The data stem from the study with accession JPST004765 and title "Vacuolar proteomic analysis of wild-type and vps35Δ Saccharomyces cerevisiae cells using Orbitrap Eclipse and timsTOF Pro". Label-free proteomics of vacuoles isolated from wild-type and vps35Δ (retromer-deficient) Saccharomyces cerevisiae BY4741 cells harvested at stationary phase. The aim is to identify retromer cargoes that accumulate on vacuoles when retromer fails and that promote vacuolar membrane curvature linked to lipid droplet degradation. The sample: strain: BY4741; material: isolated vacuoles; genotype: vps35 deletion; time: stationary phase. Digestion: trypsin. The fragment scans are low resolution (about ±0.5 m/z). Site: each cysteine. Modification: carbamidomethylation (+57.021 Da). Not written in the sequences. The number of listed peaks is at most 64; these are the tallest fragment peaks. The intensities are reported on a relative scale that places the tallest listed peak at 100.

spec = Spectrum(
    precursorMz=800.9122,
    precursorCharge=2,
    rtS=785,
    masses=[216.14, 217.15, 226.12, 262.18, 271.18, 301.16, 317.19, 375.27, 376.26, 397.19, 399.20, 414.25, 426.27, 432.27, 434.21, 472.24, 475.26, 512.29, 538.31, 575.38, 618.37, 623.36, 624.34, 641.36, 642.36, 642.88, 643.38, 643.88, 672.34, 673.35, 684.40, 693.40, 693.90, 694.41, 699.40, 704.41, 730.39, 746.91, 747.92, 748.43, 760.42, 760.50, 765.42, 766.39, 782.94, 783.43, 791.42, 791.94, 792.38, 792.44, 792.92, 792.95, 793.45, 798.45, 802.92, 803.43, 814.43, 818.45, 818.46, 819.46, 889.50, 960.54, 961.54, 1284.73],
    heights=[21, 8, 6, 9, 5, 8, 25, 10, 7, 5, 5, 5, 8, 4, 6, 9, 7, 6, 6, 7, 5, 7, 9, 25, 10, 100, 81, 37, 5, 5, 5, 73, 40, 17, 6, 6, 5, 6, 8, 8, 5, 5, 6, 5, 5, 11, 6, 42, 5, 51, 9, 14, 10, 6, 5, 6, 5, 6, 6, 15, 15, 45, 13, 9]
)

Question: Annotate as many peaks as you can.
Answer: y(2) (262.18); y(3) (375.27); y(5) (575.38); y(6) (704.41); y(7) (818.46); y(8) (889.50); y(9) (960.54); y(12) (1284.73); y(12)^2 (642.88); y(13)^2 (693.40); b(2) (216.14); b(3) (317.19); b(4) (414.25); b(6) (641.36); b(8) (783.43); b(4)-NH3 (397.19); b(6)-H2O (623.36); b(6)-NH3 (624.34); b(8)-H2O (765.42); precursor-H2O^2 (791.94); b(6) iso1 (642.36); y(9) iso1 (961.54)

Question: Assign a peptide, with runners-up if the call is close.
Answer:
1) SQTPNIAANETVIDK: near certain